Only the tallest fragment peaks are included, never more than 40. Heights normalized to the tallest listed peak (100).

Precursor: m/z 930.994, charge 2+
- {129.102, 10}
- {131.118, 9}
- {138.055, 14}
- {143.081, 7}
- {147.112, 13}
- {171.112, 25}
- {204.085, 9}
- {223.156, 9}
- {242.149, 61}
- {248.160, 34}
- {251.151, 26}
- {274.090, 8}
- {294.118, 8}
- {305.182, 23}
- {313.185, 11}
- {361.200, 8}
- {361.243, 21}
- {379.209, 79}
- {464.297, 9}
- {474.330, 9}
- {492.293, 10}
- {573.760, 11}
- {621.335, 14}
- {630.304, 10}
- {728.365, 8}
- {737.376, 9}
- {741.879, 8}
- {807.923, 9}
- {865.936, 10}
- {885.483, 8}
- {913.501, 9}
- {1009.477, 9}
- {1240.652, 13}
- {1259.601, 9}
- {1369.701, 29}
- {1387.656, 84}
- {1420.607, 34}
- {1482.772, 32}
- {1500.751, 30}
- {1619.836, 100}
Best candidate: LQHLENELTH(cam)DIITK (confidence 45%); alternatively LQHLENELTHD(cam)IITK (confidence 15%); alternatively LQHLENE(cam)LTHDIITK (confidence 15%); alternatively something else (confidence 25%)
These differ only in where the modification sits.
Interpreted peaks (first sequence): y1-H2O 129.102, y1 147.112, internal-HL-CO 223.156, b2 242.149, y2 248.160, internal-HL 251.151, b3-H2O 361.200, y3 361.243, b3 379.209, a4 464.297, y4 474.330, b4 492.293, b5 621.335, y14-NH3^2 865.936, y10 1240.652, y11 1369.701, b11 1387.656, y12 1482.772, b12 1500.751, y13 1619.836

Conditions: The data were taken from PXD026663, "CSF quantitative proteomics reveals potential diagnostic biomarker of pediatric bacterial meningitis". Source species: Homo sapiens. The sample: material: cerebrospinal fluid. Digestion was done with trypsin. Measurements were performed with Q Exactive as the instrument. The peak lists were processed by MaxQuant, which moves fragments of known charge to their 1+ m/z.